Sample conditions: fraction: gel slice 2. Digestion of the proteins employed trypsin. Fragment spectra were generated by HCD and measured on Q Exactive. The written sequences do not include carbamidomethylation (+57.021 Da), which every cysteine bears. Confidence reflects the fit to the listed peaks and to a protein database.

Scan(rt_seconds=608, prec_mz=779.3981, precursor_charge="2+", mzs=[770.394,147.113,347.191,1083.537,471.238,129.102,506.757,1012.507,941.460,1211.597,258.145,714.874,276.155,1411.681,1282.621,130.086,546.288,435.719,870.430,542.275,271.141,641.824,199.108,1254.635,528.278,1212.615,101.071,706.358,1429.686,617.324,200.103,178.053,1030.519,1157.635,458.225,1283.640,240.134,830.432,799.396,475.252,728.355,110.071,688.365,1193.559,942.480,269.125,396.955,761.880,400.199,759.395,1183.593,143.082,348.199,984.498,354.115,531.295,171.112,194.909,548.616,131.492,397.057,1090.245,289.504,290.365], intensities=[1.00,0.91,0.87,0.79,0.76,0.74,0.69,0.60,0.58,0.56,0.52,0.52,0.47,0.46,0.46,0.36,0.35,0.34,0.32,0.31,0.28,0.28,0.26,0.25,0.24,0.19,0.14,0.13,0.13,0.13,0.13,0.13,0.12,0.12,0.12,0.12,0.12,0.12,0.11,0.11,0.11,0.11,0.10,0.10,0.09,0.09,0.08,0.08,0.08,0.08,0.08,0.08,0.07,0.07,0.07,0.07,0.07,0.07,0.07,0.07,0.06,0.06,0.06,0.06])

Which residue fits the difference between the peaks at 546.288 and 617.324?
A gap of 71.036 fits alanine (A), residue mass 71.037.

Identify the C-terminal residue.
Lysine (K).

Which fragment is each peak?
- y1, 147.113
- y2, 276.155
- y3, 347.191
- y4, 475.252
- y5, 546.288
- y6, 617.324
- y7, 688.365
- y8, 759.395
- y9, 830.432
- y11, 1030.519
- y14(2+), 714.874
- b4, 528.278
- b6, 728.355
- b7, 799.396
- b7(2+), 400.199
- b8, 870.430
- b8(2+), 435.719
- b9, 941.460
- b9(2+), 471.238
- b10, 1012.507
- b10(2+), 506.757
- b11, 1083.537
- b11(2+), 542.275
- b12, 1211.597
- b13, 1282.621
- b13(2+), 641.824
- b14, 1411.681
- y1-H2O, 129.102
- y1-NH3, 130.086
- y2-H2O, 258.145
- y4-NH3, 458.225
- y13-H2O, 1254.635
- b2-NH3, 269.125
- precursor-H2O(2+), 770.394
- AA internal, 143.082
- AQ internal, 200.103
- AAQ internal, 271.141
- immonium Q, 101.071

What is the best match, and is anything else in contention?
{"ERLEAEAAAAAQAEK": "99%"}